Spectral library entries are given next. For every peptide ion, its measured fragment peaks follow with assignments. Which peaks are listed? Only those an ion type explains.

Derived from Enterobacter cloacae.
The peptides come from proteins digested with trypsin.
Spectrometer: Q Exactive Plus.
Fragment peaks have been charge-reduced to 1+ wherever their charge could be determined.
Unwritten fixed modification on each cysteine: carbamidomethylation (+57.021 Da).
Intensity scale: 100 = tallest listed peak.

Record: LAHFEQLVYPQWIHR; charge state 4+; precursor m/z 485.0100
136.076	72	immonium Y
157.133	2	a2
159.092	6	immonium W
175.120	15	y1
185.129	2	b2
185.165	4	internal LV-CO
198.124	3	internal PQ-CO
209.105	3	internal AH
213.160	2	internal LV
226.119	14	internal PQ
233.130	2	internal YP-CO
261.125	2	internal YP
285.136	4	internal HF
295.151	2	y2-NH3
312.179	12	y2
322.188	14	b3
356.173	2	internal AHF
361.694	5	y5-NH3^2+
370.205	3	y5^2+
412.197	4	internal PQW
425.263	13	y3
441.261	2	a4
469.260	5	b4
542.238	2	internal HFEQ
598.299	11	b5
611.343	46	y4
646.346	2	precursor^3+
698.368	2	a6
709.334	5	b6-NH3
722.376	7	y5-NH3
726.359	38	b6
739.403	23	y5
836.455	100	y6
839.444	19	b7
921.490	3	b8-NH3
938.511	4	b8
999.520	26	y7
Assignment confidence: secure, 99%

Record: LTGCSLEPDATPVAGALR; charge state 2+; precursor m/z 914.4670
133.043	3	immonium C(cam)
175.119	4	y1
187.145	1	a2
201.124	2	internal SL
215.139	3	b2
218.060	1	internal GC
288.205	1	y2
319.108	1	internal TGC
404.199	1	a4
416.263	2	y4
432.192	2	b4
487.302	2	y5
491.231	1	a5
501.217	3	b5-H2O
519.226	2	b5
614.299	2	b6-H2O
683.420	13	y7
743.337	2	b7-H2O
761.355	3	b7
784.470	5	y8
855.508	13	y9
1067.587	100	y11
1178.623	4	y12-H2O
1196.628	22	y12
1309.710	7	y13
1396.754	8	y14
Assignment confidence: secure, 99%

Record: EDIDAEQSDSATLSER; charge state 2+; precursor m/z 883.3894
159.077	7	internal SA
175.119	14	y1
187.072	6	internal DA
201.088	5	internal AE
201.124	7	internal LS
217.083	3	a2
227.067	11	b2-H2O
229.119	13	internal DI
245.078	40	b2
304.164	8	y2
316.115	7	internal DAE
340.153	12	b3-H2O
344.146	6	internal DID
391.196	28	y3
415.186	6	internal DIDA
429.208	4	internal IDAE
455.181	32	b4-H2O
473.188	6	b4
504.282	9	y4
526.219	6	b5-H2O
544.228	7	b5
605.334	20	y5
673.276	10	b6
676.370	17	y6
763.398	39	y7
878.426	41	y8
965.460	100	y9
1075.501	26	y10-H2O
1093.520	87	y10
1204.554	8	y11-H2O
1205.528	4	y11-NH3
1222.562	69	y11
1293.597	43	y12
1391.614	7	y13-NH3
1408.638	31	y13
Assignment confidence: secure, 99%

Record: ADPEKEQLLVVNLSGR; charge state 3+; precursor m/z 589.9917
158.093	14	y1-NH3
159.077	39	a2
175.119	29	y1
187.072	37	b2
232.141	7	y2
319.173	19	y3
355.198	7	internal PEK
432.258	23	y4
529.275	8	y5-NH3
546.301	80	y5
612.293	10	internal PEKEQ
628.343	5	y6-NH3
645.369	100	y6
725.383	38	internal PEKEQL
727.405	6	y7-NH3
744.438	75	y7
791.453	12	y14^2+
798.365	17	b7
857.523	24	y8
883.458	5	a8
911.447	38	b8
970.606	5	y9
1024.535	17	b9
1123.598	6	b10
1227.698	5	y11
Assignment confidence: secure, 99%